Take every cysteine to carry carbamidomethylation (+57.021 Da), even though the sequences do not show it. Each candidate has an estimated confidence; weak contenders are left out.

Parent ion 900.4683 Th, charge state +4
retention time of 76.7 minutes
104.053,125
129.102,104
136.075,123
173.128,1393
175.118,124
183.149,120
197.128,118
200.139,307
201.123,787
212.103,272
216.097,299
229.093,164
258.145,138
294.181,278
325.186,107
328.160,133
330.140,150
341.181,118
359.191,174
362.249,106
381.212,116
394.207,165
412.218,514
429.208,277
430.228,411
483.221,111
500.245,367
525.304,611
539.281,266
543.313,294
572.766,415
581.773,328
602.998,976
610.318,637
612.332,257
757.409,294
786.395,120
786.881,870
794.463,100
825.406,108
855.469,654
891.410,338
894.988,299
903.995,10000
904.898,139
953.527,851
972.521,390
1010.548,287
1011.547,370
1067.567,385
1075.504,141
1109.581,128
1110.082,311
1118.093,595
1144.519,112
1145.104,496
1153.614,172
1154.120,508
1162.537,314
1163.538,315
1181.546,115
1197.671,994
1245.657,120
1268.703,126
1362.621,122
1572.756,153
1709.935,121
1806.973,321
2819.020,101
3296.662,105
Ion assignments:
175.118 y(1)
972.521 y(9)
1197.671 y(11)
1268.703 y(12)
757.409 y(15)²⁺
1709.935 y(17)
855.469 y(17)²⁺
1806.973 y(18)
903.995 y(18)²⁺
602.998 y(18)³⁺
953.527 y(19)²⁺
1010.548 y(20)²⁺
1067.567 y(21)²⁺
1118.093 y(22)²⁺
1153.614 y(23)²⁺
201.123 b(2)
258.145 b(3)
359.191 b(4)
430.228 b(5)
543.313 b(6)
894.988 y(18)-H2O²⁺
1109.581 y(22)-NH3²⁺
1145.104 y(23)-NH3²⁺
341.181 b(4)-H2O
412.218 b(5)-H2O
525.304 b(6)-H2O
612.332 b(7)-H2O
786.395 b(9)-H2O
1075.504 b(12)-H2O
1162.537 b(13)-H2O
173.128 a(2)
197.128 internal VP
216.097 internal TN
229.093 internal NN
294.181 internal VPP
328.160 internal NNV
330.140 internal TNN
381.212 internal PPVS
429.208 internal TNNV
539.281 internal PPVSSA
104.053 imm. M
1110.082 y(22)-NH3²⁺ isotope
1163.538 b(13)-H2O isotope
Peptide matches:
1. TVGTALSSSGMTSIATNNVPPVSSAAPKPTSWAAIAR: fairly confident
PTMs: none | Mass error: -0.6 ppm | From protein: YTH domain-containing family protein 3 (Ythdf3, Q8BYK6) | Protein positions: 207-243 | Protein's organism: Mus musculus | Neutral mass: 3597.844 Da

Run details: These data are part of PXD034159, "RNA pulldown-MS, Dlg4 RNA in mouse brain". Species: Mus musculus. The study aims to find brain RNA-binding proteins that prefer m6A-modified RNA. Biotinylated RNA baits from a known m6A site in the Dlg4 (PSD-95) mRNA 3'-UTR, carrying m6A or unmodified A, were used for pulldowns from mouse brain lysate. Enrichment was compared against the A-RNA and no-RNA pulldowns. Conditions of this sample: material: brain lysate; extract: RNA pulldown eluate (biotin elution). Proteolytic enzyme: trypsin. The spectra were recorded on Q Exactive HF.